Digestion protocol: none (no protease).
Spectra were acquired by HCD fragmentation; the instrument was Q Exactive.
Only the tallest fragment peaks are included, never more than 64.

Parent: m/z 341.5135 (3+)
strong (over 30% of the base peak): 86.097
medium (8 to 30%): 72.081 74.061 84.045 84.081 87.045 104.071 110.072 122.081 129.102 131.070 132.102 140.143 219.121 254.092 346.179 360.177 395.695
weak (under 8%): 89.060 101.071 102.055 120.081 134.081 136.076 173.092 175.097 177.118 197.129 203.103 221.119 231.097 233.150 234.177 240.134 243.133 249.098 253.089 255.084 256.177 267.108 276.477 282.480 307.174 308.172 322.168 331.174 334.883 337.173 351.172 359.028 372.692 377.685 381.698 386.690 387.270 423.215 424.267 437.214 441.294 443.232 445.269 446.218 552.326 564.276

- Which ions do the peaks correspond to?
  132.102 is y1 +L | 233.150 is y2 +T | 231.097 is b2 +TE | 360.177 is b6 2+ | 395.695 is b7 2+ +A | 446.218 is b8 2+ +T | 564.276 is b5-H2O | 351.172 is b6-H2O 2+ | 386.690 is b7-H2O 2+ | 437.214 is b8-H2O 2+ | 74.061 is a1 | 203.103 is a2 | 173.092 is int AT | 249.098 is int EH-H2O | 267.108 is int EH | 84.045 is imm E-H2O | 86.097 is imm L/I | 102.055 is imm E | 110.072 is imm H

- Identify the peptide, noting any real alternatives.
  * TEHTLHATL	99%

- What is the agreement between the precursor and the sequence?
  Calc. m/z 341.5137, error -0.6 ppm.

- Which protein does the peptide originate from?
  Nephrocystin-4 (NPHP4, O75161), residues 977 to 985.